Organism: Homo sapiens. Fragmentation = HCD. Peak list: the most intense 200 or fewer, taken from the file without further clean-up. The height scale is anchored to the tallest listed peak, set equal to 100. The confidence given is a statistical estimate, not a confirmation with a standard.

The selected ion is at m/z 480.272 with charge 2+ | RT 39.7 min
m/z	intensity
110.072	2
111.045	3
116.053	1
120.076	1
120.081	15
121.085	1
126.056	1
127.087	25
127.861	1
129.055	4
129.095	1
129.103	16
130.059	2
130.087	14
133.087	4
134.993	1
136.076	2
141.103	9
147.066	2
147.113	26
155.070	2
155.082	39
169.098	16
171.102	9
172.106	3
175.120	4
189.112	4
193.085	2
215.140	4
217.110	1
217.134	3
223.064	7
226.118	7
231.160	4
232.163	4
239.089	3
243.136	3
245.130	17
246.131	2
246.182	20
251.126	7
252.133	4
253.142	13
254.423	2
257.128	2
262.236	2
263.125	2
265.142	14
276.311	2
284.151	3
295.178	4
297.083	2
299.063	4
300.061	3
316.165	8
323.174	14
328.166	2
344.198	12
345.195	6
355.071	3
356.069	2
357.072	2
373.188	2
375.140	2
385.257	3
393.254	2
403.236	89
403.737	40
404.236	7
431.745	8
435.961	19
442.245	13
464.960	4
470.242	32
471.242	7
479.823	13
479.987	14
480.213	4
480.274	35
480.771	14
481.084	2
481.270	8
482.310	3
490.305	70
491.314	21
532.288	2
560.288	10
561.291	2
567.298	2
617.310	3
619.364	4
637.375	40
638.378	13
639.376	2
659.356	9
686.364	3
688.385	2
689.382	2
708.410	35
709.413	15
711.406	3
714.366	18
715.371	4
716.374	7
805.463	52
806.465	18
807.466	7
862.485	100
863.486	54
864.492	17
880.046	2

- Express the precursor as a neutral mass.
  Mass (neutral) 958.529 Da, computed as (m/z − 1.00728) × 2.

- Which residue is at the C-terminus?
  K, that is, lysine.

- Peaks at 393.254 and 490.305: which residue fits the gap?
  gap=97.051; residue=proline (P); residue mass=97.053

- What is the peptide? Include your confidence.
  PGPAFPFVK (0.99)

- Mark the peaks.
  862.485 [y8+]; 403.236 [y7++]; 490.305 [y4+]; 863.486 [y8+ 13C]; 805.463 [y7+]; 403.737 [y7++ 13C]; 637.375 [y5+]; 155.082 [b2+]; 708.410 [y6+]; 480.274 [p++]; 470.242 [b5+]; 147.113 [y1+]; 127.087 [a2+]; 246.182 [y2+]; 714.366 [b7+]; 806.465 [y7+ 13C]; 245.130 [internal FP]; 864.492 [y8+ 13C2]; 129.103 [y1-H2O+]; 169.098 [internal PA]; 709.413 [y6+ 13C]; 120.081 [imm(F)]; 480.771 [p++ 13C]; 130.087 [y1-NH3+]; 323.174 [b4+]; 638.378 [y5+ 13C]; 442.245 [a5+]; 344.198 [internal PFV]; 560.288 [internal PAFPF]; 141.103 [internal PA-CO]; 659.356 [internal PAFPFV]; 316.165 [internal PAF]; 481.270 [p++ 13C2]; 431.745 [y8++]; 404.236 [y7++ 13C2]; 226.118 [internal GPA]; 471.242 [b5+ 13C]; 807.466 [y7+ 13C2]; 295.178 [a4+]; 715.371 [b7+ 13C]; 252.133 [b3+]; 217.134 [internal FP-CO]; 686.364 [a7+]; 639.376 [y5+ 13C2]; 567.298 [b6+]; 393.254 [y3+]; 561.291 [internal PAFPF 13C]; 373.188 [internal GPAF]; 246.131 [internal FP 13C]; 121.085 [imm(F) 13C]

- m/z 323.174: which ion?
  It is b4+ at m/z 323.174: the first 4 residues (PGPA), charge 1+.

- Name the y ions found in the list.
  y1, y2, y3, y4, y5, y6, y7 and y8.

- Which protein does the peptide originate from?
  Cytosolic 5'-nucleotidase 1A (NT5C1A, Q9BXI3), residues 93 to 101.

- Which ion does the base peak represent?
  m/z 862.485: y8+, the last 8 residues (GPAFPFVK), charge 1+.